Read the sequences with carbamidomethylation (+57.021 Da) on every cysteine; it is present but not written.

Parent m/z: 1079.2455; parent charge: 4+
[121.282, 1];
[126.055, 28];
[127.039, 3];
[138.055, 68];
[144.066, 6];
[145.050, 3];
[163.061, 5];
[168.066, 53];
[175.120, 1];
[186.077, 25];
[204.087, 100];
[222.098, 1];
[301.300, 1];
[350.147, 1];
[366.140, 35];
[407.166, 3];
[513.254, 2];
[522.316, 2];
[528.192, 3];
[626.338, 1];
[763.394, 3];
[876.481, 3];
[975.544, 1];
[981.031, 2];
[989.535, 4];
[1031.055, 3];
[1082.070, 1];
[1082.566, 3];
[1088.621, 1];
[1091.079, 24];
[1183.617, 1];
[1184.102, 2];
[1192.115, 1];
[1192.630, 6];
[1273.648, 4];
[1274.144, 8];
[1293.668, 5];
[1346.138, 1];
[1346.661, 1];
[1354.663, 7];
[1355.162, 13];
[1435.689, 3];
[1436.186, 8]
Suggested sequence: NSFNISNLLVLHLSHNR, glycosylated (about 2335 Da of glycan, composition uncertain), taking the precursor as the M+1 isotope peak
Conf.: 0.90
Peak annotations: 175.120 (y1); 513.254 (y4); 626.338 (y5); 763.394 (y6); 876.481 (y7); 975.544 (y8); 1088.621 (y9); 138.055 (ox HexNAc fragment); 144.066 (ox HexNAc fragment); 168.066 (ox HexNAc-2H2O); 186.077 (ox HexNAc-H2O); 204.087 (ox HexNAc); 366.140 (ox HexHexNAc); 528.192 (ox Hex2HexNAc); 989.535 (Y0 2+); 1091.079 (Y1 2+); 1192.630 (Y2 2+); 1273.648 (Y3 2+); 1354.663 (Y4 2+); 1435.689 (Y5 2+); 1274.144 (Y3 2+ M+1); 1355.162 (Y4 2+ M+1); 1436.186 (Y5 2+ M+1)

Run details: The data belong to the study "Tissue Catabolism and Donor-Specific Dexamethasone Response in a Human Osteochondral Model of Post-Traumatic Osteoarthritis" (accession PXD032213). In terms of species, the sample is from Homo sapiens. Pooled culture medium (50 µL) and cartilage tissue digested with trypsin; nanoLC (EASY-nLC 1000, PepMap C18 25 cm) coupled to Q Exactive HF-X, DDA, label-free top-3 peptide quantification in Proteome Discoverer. Recorded for this sample: material: articular cartilage; clinical group: normal (Collins grade 0-1); treatment: no treatment; time: 21 days culture; medium: low-glucose phenol red-free DMEM. Digested with trypsin. Precursors were fragmented using HCD; instrument: Q Exactive HF-X.